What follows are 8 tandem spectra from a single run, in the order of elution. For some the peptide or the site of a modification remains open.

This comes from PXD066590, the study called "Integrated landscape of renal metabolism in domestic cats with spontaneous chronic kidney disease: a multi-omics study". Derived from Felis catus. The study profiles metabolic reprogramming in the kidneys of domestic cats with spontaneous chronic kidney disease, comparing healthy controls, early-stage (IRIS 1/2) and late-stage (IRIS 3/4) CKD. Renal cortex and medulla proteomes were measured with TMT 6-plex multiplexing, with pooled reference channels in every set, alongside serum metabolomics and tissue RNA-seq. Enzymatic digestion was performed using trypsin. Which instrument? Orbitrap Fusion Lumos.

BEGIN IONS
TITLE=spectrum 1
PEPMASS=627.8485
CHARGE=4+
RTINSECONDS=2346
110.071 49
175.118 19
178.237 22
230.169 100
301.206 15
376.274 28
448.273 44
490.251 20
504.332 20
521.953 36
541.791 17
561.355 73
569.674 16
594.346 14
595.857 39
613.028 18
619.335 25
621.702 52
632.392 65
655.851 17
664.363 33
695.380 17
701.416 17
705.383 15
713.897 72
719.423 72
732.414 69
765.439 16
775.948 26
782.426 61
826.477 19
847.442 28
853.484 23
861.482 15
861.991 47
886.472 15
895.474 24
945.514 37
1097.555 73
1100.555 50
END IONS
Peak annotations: y2 = 504.332, y5 = 732.414, y6 = 847.442, y10²⁺ = 664.363, y11²⁺ = 713.897, y12²⁺ = 782.426, y12³⁺ = 521.953, y14²⁺ = 895.474, b1 = 301.206, b2 = 448.273, b3 = 561.355, b4 = 632.392, b5 = 719.423, b7 = 945.514, b8²⁺ = 541.791, y10-NH3²⁺ = 655.851, y11-NH3²⁺ = 705.383, y14-H2O²⁺ = 886.472, b5-H2O = 701.416, imm H = 110.071, cleaved tag = 230.169
Peptide: (tmt)-AFLASPEHVNRPIN(deam)GNGK(tmt)Q
Probability correct: 0.85
Runners-up: (tmt)-AFLASPEHVNRPINGN(deam)GK(tmt)Q (prob. 0.10)
The peaks do not settle the modification site.
Molecular formula: C105[13C]8H180N30[15N]2O32
Cleavages seen: 11 of 18
Protein: glutathione transferase (GSTP1, A0ABI7Z468)
Residues the ladder does not order: P6-E7, N10-I13, G15-G17, K18-Q19

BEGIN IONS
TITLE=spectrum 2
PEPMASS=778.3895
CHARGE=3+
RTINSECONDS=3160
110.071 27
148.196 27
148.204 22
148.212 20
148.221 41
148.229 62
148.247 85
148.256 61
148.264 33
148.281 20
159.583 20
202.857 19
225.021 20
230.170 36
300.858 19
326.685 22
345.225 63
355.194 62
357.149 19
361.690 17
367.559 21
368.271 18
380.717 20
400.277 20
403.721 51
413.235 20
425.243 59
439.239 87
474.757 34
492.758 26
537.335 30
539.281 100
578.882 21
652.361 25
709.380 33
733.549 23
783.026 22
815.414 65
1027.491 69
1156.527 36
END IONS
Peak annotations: y3 = 345.225, y7 = 815.414, y9 = 1027.491, y10 = 1156.527, b2 = 400.277, b3 = 537.335, b4 = 652.361, b4²⁺ = 326.685, b5 = 709.380, b5²⁺ = 355.194, b6²⁺ = 403.721, b7²⁺ = 439.239, b8²⁺ = 474.757, b9²⁺ = 539.281, imm H = 110.071, cleaved tag = 230.170
Peptide: (tmt)-VAHDGPAAEVEPDHAFDGLR via the M+1 peak
Probability correct: 0.99
Runners-up: none
Molecular formula: C99[13C]4H155N28[15N]O33
Cleavages seen: 12 of 19
Protein: Plectin (PYGM, A0ABI7VTX6)
Residues the ladder does not order: V1-A2, P12-D13, H14-D17, G18-R20

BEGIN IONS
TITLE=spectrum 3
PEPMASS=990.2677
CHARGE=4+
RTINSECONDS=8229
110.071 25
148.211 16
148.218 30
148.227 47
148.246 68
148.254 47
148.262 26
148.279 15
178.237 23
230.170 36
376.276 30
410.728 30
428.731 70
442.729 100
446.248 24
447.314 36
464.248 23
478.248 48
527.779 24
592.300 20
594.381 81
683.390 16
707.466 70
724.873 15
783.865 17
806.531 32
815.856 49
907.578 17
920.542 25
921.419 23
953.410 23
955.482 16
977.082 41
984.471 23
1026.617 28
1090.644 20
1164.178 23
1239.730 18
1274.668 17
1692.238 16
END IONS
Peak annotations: y1 = 376.276, y2 = 447.314, y3 = 594.381, y4 = 707.466, y5 = 806.531, y6 = 907.578, y9 = 1239.730, y12²⁺ = 920.542, y13²⁺ = 977.082, y14²⁺ = 1026.617, y15²⁺ = 1090.644, y16²⁺ = 1164.178, b5²⁺ = 442.729, b6 = 955.482, b6²⁺ = 478.248, b7²⁺ = 527.779, b8²⁺ = 592.300, b12²⁺ = 815.856, b14²⁺ = 953.410, b4-CH4SO = 683.390, imm H = 110.071, cleaved tag = 230.170
Peptide: (tmt)-QLM(ox)EHAVEGDC(cam)DFQVLK(tmt)QDGQFTVLFAK(tmt) via the M+1 peak
Probability correct: 0.99
Runners-up: none
Molecular formula: C168[13C]12H281N40[15N]3O52S2
Cleavages seen: 16 of 27
Protein: Alpha-2-HS-glycoprotein (AHSG, A0ABI7YYG7)
Residues the ladder does not order: Q1-H5, G9-D12, K17-D19, G20-F22

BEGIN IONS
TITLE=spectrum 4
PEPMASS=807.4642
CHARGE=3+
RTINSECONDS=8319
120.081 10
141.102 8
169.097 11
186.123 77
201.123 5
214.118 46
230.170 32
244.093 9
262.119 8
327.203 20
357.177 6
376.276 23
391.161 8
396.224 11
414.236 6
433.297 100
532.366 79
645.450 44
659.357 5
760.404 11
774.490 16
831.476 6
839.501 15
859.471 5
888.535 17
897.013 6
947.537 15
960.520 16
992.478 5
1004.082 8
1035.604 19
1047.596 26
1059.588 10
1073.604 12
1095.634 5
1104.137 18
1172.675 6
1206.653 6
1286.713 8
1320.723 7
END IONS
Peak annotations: y1 = 376.276, y2 = 433.297, y3 = 532.366, y4 = 645.450, y5 = 774.490, y6 = 888.535, y7 = 1035.604, y11²⁺ = 839.501, y12²⁺ = 897.013, y13²⁺ = 947.537, y14²⁺ = 1004.082, y15²⁺ = 1047.596, y16²⁺ = 1104.137, b2 = 214.118, b3 = 327.203, b4 = 414.236, b10 = 1286.713, y16-NH3²⁺ = 1095.634, b4-H2O = 396.224, a2 = 186.123, internal-LS = 201.123, internal-NE = 244.093, internal-FN = 262.119, internal-NEL = 357.177, internal-FNE = 391.161, internal-DK(tmt)GE = 659.357, imm F = 120.081, cleaved tag = 230.170
Peptide: NVLSLTDK(tmt)GEVFNELVGK(tmt)
Probability correct: 0.99
Runners-up: none
Molecular formula: C103[13C]8H184N24[15N]2O33
Cleavages seen: 14 of 17
Protein: Integrin beta-1 (ITGB1, P53713)
Residues the ladder does not order: N1-V2, K8-E10

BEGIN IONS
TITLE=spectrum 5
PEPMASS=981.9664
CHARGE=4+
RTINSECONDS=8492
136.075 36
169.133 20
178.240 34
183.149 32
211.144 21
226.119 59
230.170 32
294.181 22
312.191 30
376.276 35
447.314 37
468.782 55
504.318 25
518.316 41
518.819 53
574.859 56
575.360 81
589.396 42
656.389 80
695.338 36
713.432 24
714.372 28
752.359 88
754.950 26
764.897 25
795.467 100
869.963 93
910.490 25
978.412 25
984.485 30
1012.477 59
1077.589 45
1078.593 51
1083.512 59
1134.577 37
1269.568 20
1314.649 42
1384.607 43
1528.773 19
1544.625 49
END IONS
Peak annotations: y1 = 376.276, y2 = 447.314, y5 = 795.467, y6 = 910.490, y10 = 1314.649, y11²⁺ = 714.372, y12 = 1528.773, y12²⁺ = 764.897, y14²⁺ = 869.963, b4 = 695.338, b5 = 752.359, b7 = 1012.477, b8 = 1083.512, b10 = 1269.568, b11 = 1384.607, b12 = 1544.625, a7 = 984.485, internal-PI-CO = 183.149, internal-PI = 211.144, internal-PQ = 226.119, internal-PIT-H2O = 294.181, internal-PIT = 312.191, imm Y = 136.075, cleaved tag = 230.170
Peptide: (tmt)-FC(cam)ASGPYAGEDC(cam)PQWMVPITISTSEDPNHAK(tmt) via the M+1 peak
Probability correct: 0.99
Runners-up: none
Molecular formula: C166[13C]8H261N41[15N]2O54S3
Cleavages seen: 15 of 30
Protein: Aminopeptidase (NPEPPS, A0ABI7XWW4)
Residues the ladder does not order: F1-S4, P6-Y7, G9-E10, P13-V17, P18-I19, S22-E25, P27-H29

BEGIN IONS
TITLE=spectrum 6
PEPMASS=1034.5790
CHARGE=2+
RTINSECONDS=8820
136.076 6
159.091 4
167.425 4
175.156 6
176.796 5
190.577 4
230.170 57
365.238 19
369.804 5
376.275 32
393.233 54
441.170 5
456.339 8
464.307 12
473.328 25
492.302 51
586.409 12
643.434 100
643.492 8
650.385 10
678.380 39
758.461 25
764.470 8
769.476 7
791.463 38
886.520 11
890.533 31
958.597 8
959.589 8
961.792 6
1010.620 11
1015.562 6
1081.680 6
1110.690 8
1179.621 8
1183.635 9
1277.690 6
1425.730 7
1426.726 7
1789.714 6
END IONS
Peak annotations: y1 = 376.275, y3 = 586.409, y4 = 643.434, y5 = 758.461, y6 = 886.520, y7 = 1015.562, y9 = 1277.690, b1 = 393.233, b2 = 492.302, b3 = 678.380, b4 = 791.463, b5 = 890.533, b9 = 1425.730, a1 = 365.238, a2 = 464.307, a3 = 650.385, imm Y = 136.076, imm W = 159.091, cleaved tag = 230.170, b9 M+1 = 1426.726
Peptide: (tmt)-YVWLVYEQN(deam)GPLK(tmt)
Probability correct: 0.98
Runners-up: none
Molecular formula: C94[13C]8H152N18[15N]2O25
Cleavages seen: 11 of 12
Protein: Phosphatidylethanolamine-binding protein 1 (PEBP1, A0ABI7Z938)
Residues the ladder does not order: P11-L12

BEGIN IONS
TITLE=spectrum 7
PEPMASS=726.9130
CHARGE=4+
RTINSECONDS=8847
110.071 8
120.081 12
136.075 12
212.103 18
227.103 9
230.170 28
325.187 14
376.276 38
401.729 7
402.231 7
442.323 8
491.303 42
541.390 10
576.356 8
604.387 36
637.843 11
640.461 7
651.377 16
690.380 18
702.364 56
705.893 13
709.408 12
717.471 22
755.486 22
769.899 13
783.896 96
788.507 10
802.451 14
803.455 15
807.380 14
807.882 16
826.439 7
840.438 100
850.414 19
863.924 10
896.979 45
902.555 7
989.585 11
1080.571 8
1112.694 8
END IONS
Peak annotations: y1 = 376.276, y11²⁺ = 705.893, b5 = 709.408, b8 = 1080.571, imm H = 110.071, cleaved tag = 230.170
Peptide: (tmt)-VPPEGLEEVLTTPEAVLTGHTEK(tmt)
Probability correct: 0.45
Runners-up: (tmt)-EMSAHASTLGQVIPMIHILNRK(tmt) (prob. 0.05)
More than one sequence is compatible with the scan.

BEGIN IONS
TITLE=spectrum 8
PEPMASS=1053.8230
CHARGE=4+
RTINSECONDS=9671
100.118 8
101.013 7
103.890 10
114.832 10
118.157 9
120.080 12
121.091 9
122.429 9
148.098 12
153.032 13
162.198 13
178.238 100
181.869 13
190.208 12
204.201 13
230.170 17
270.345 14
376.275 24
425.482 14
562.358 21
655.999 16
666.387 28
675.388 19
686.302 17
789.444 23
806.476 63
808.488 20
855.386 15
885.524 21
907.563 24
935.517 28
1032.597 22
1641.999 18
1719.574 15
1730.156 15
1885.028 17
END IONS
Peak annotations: y1 = 376.275, y2 = 562.358, y4 = 806.476, y5 = 935.517, b5 = 808.488, b6 = 907.563, b10²⁺ = 675.388, b12²⁺ = 789.444, b10-H2O²⁺ = 666.387, imm F = 120.080, cleaved tag = 230.170
Peptide: (tmt)-SHQLLVVQNTVEVAQFINNNPEFLQLAEPFWK(tmt) via the M+1 peak
Probability correct: 0.85
Runners-up: none
Molecular formula: C190[13C]8H302N46[15N]2O53
Cleavages seen: 8 of 31
Protein: Complement component C7 (C7, A0ABI7YWA4)
Residues the ladder does not order: S1-L5, V7-T10, V11-E12, V13-A27, P29-F30